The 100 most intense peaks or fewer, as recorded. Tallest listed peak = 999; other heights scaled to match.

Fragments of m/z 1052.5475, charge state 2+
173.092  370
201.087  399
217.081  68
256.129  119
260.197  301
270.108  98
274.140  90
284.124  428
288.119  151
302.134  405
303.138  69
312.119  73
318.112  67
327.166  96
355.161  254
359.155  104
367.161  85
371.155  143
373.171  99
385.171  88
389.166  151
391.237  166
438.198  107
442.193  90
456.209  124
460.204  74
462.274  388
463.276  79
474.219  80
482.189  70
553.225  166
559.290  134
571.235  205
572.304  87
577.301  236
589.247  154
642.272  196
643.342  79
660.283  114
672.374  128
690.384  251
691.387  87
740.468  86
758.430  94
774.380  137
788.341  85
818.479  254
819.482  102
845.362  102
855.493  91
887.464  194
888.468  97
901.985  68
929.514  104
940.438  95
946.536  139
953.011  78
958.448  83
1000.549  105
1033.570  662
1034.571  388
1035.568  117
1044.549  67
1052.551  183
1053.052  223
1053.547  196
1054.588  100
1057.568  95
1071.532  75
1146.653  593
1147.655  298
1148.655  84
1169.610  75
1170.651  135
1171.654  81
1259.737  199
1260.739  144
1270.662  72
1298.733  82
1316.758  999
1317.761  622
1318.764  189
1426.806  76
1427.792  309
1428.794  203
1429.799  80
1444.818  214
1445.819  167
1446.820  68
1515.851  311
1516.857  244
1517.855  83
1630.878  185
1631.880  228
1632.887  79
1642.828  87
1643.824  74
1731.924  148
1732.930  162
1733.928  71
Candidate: AETATDAQGLLSQKLDAMLK
ID confidence: confident
Modified residues: none
Molecular formula: C89H154N24O32S
Theoretical neutral mass: 2103.0882 Da
Mass error: -3.7 ppm
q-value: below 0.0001
Order taken from the database: A1-E2, L19-K20
Annotation: 173.092 (a2); 201.087 (b2); 217.081 (internal TD); 260.197 (y2); 270.108 (internal ATD-H2O); 274.140 (a3); 284.124 (b3-H2O); 288.119 (internal ATD); 302.134 (b3); 303.138 (b3+i); 318.112 (internal DAM); 355.161 (b4-H2O); 359.155 (internal ATDA); 373.171 (b4); 389.166 (internal TATD); 391.237 (y3); 456.209 (b5-H2O); 462.274 (y4); 463.276 (y4+i); 474.219 (b5); 559.290 (y5-H2O); 571.235 (b6-H2O); 577.301 (y5); 589.247 (b6); 642.272 (b7-H2O); 660.283 (b7); 672.374 (y6-H2O); 690.384 (y6); 691.387 (y6+i); 758.430 (y14(2+)); 788.341 (b8); 818.479 (y7); 819.482 (y7+i); 845.362 (b9); 901.985 (y17(2+)); 929.514 (y8-NH3); 940.438 (b10-H2O); 946.536 (y8); 958.448 (b10); 1033.570 (y9); 1034.571 (y9+i); 1035.568 (y9+2i); 1052.551 (parent(2+)); 1053.052 (parent(2+)+i); 1053.547 (parent(2+)+2i); 1071.532 (b11); 1146.653 (y10); 1147.655 (y10+i); 1148.655 (y10+2i); 1259.737 (y11); 1260.739 (y11+i); 1316.758 (y12); 1317.761 (y12+i); 1318.764 (y12+2i); 1426.806 (y13-H2O); 1427.792 (y13-NH3); 1428.794 (y13-NH3+i); 1429.799 (y13-NH3+2i); 1444.818 (y13); 1445.819 (y13+i); 1446.820 (y13+2i); 1515.851 (y14); 1516.857 (y14+i); 1517.855 (y14+2i); 1630.878 (y15); 1631.880 (y15+i); 1632.887 (y15+2i); 1642.828 (b16); 1643.824 (b16+i); 1731.924 (y16); 1732.930 (y16+i); 1733.928 (y16+2i)

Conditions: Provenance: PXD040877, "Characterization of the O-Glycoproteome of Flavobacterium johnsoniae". The specimen is from Flavobacterium johnsoniae UW101. Sample details: strain: UW101; extract: SDS-PAGE gel bands, trypsin digest. The protease here was trypsin. The instrument in this experiment was Orbitrap Fusion Lumos.